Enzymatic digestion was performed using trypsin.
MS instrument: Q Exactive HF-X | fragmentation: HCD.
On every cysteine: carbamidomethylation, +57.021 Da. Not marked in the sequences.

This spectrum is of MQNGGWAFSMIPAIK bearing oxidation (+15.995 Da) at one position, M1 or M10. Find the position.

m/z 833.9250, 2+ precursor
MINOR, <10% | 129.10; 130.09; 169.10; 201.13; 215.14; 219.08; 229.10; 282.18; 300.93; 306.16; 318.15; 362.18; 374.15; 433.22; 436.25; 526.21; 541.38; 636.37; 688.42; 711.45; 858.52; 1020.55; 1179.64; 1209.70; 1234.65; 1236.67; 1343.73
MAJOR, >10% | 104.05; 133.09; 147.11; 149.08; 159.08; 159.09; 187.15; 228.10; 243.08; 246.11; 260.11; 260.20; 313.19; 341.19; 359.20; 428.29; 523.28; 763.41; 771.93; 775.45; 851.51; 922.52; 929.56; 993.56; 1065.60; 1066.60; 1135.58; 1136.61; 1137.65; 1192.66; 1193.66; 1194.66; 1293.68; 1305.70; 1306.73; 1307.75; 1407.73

For b2 at 260.11, y8 at 922.52 and y9 at 993.56, M10 gives a match and placement on M1 gives none. The location is M10: MQNGGWAFSM(+15.99)IPAIK.

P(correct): 90%
Interpreted peaks: y4 = 428.29; b2 = 260.11; immonium M = 104.05; y9 = 993.56; y8 = 922.52; y7 = 775.45; y1 = 147.11; y13 = 1407.73; b2-NH3 = 243.08; y2 = 260.20; immonium W = 159.09; y9-CH4SO = 929.56; y12 = 1293.68; y8-CH4SO = 858.52; y1-H2O = 129.10; y10 = 1179.64; y13-CH4SO = 1343.73; y1-NH3 = 130.09; b3 = 374.15; y11 = 1236.67; y7-CH4SO = 711.45; internal IPA = 282.18; y5 = 541.38; y6 = 688.42